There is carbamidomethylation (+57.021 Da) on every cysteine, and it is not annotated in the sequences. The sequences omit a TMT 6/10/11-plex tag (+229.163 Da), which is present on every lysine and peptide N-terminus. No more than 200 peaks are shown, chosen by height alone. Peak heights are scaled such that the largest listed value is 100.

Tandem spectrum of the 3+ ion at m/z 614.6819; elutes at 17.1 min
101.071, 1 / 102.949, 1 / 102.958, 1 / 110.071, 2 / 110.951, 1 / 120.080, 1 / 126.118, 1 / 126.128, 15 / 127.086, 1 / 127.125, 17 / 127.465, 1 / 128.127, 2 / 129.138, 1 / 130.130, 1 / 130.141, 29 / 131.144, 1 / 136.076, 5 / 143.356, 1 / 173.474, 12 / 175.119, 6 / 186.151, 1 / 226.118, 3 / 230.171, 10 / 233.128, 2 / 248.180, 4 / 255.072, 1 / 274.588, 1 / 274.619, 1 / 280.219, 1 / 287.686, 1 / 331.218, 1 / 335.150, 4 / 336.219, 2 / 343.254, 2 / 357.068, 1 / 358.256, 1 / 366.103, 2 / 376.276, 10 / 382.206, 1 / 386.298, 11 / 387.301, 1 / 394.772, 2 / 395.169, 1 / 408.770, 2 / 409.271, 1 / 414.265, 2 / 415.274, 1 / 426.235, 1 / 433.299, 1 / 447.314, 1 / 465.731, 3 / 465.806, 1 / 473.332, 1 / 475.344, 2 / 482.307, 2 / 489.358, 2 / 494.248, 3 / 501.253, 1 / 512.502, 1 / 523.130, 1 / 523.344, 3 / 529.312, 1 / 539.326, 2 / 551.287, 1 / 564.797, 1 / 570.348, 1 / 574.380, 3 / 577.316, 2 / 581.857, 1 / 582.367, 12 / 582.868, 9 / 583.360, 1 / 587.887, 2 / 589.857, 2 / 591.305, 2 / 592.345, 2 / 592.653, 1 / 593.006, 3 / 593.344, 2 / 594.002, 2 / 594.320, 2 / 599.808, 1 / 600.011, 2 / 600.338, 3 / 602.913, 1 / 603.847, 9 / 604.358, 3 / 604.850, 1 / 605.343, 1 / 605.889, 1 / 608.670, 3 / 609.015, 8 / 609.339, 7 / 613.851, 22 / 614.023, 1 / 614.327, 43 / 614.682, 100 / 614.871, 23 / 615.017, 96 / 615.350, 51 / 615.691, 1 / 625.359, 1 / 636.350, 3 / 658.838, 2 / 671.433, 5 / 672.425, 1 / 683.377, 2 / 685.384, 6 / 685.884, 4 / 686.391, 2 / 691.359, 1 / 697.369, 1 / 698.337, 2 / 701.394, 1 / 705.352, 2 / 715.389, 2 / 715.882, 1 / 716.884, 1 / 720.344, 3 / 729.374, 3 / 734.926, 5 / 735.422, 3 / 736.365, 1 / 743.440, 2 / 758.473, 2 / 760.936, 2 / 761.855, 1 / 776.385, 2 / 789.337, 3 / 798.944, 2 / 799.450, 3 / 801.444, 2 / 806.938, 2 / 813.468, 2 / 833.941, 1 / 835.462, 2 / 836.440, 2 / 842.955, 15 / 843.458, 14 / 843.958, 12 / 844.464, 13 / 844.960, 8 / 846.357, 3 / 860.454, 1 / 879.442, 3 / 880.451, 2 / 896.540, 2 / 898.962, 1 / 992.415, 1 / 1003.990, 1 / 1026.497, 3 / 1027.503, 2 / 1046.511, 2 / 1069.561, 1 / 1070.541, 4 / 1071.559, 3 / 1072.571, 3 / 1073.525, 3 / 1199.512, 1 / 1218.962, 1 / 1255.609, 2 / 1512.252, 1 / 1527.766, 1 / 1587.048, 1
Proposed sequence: KQTFNEYVQAR, 0.99
Molecular formula: C77[13C]8H134N20[15N]2O23 | Mass error: +2.0 ppm | Share of listed intensity explained: 50% | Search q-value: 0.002 | Observed mass: 1841.024 Da
Fragment ions:
  614.682 p(3+)
  615.017 p(3+) M+1
  615.350 p(3+) M+2
  130.141 reporter
  127.125 reporter
  126.128 reporter
  230.171 cleaved tag
  603.847 b6(2+)
  609.015 p-17(3+)
  175.119 y1
  685.384 b7(2+)
  136.076 imm. Y
  734.926 b8(2+)
  685.884 b7(2+) M+1
  799.450 b9(2+) M+1
  735.422 b8(2+) M+1
  608.670 p-18(3+)
  1026.497 y8
  879.442 y7
  636.350 y5
  482.307 b4(2+)
  798.944 b9(2+)
  128.127 reporter
  408.770 b3(2+)
  539.326 b5(2+)
  880.451 y7 M+1
  686.391 b7(2+) M+2
  1255.609 y10
  1027.503 y8 M+1
  131.144 reporter
  409.271 b3(2+) M+1
  126.118 reporter
  130.130 reporter
  129.138 reporter
  101.071 imm. Q
  120.080 imm. F

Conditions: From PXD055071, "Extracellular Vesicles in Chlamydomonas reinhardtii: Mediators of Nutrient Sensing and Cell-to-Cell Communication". Sample organism: Chlamydomonas reinhardtii. Sample details: material: extracellular vesicles from culture medium. The proteins were cleaved with trypsin. Note that the data were acquired on Orbitrap Fusion with HCD fragmentation.